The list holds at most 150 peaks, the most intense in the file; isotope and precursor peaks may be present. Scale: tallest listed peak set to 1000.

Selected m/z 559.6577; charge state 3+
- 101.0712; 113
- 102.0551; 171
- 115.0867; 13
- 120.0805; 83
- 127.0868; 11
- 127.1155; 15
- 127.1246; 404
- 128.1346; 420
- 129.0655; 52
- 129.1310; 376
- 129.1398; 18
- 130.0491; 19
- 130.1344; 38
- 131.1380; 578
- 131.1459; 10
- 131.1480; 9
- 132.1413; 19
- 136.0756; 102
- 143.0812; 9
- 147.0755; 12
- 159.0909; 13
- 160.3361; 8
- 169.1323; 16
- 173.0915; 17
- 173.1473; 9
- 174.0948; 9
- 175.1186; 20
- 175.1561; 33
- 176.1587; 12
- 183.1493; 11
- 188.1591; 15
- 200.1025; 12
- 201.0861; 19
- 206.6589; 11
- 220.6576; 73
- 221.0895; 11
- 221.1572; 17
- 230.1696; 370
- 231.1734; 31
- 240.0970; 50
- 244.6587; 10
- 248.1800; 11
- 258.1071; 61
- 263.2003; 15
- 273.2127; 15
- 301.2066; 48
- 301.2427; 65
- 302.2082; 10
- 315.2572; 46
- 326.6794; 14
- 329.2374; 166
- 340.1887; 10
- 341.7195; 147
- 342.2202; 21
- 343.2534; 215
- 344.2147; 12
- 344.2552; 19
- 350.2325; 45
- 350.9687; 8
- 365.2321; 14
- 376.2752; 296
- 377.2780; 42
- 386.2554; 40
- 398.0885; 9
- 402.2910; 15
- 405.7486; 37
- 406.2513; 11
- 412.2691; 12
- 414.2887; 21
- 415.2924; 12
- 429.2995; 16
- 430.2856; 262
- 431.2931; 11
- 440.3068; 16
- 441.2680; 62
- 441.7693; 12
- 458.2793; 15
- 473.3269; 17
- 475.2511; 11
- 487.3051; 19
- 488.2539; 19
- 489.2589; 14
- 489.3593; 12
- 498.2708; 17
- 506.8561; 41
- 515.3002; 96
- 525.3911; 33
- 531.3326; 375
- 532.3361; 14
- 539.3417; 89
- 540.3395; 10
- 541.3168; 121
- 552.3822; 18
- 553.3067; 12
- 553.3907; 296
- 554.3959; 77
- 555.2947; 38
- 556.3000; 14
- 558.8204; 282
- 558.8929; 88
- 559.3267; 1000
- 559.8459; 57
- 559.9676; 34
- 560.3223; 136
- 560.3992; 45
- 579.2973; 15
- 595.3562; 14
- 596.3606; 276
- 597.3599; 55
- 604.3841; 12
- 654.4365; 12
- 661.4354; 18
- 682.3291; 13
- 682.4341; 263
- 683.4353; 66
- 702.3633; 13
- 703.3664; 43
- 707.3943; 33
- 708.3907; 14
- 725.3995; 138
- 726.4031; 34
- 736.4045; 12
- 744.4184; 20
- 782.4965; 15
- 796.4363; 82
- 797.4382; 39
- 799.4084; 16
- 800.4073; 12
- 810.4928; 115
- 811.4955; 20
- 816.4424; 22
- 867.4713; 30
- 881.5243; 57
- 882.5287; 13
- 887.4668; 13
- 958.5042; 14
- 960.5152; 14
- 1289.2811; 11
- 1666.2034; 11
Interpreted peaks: y_1 376.2752; y_2 539.3417; y_3 596.3606; y_4 725.3995; y_5 796.4363; y_6 867.4713; y_7++ 498.2708; b_1 343.2534; b_2 440.3068; b_3 553.3907; b_4 682.4341; b_5 810.4928; b_6 881.5243; y_4-H2O 707.3943; a_1 315.2572; a_3 525.3911; a_4 654.4365; a_5 782.4965; internal AEG-H2O 240.0970; internal AEG 258.1071; internal PLE 340.1887; Q immonium 101.0712; E immonium 102.0551; Y immonium 136.0756; tag ion 230.1696; tag reporter 127.1246; tag reporter 128.1346; tag reporter 129.1310; tag reporter 129.1398; tag reporter 130.1344; tag reporter 131.1380; tag reporter 131.1459; tag reporter 131.1480; tag reporter 13C 132.1413; tag ion 13C 231.1734; b_1 13C 344.2552; y_1 13C 377.2780; b_3 13C 554.3959; y_3 13C 597.3599; b_4 13C 683.4353; y_4 13C 726.4031; y_5 13C 797.4382; b_5 13C 811.4955; b_6 13C 882.5287
Ranking:
1. (+229.16)-LPLEQAAEGYK(+229.16) | high, 99%
Modifications: a TMT 6/10/11-plex tag on the N-terminus and a TMT 6/10/11-plex tag on K11 | Chemical formula: C71[13C]8H127N15[15N]2O22 | Mass error: -2.3 ppm | Intensity explained: 54% | Cleavages seen: 10 of 10 | Source protein: Glutathione-dependent formaldehyde dehydrogenase (D0Y83_04910, A0A5P6NF40) | Location: 363-373 | Organism: Qipengyuania flava | Precursor neutral mass: 1675.951 Da | Residues the ladder does not order: none

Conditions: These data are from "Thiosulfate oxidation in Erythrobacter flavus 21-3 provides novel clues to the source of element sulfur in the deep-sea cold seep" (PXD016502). Source organism: Qipengyuania flava. Recorded for this sample: strain: 21-3; genome: CP032228; material: cells; genotype: wild type; medium: 2216E marine broth in artificial seawater. Proteolytic enzyme: trypsin. The instrument in this experiment was Q Exactive Plus; ions were fragmented by HCD.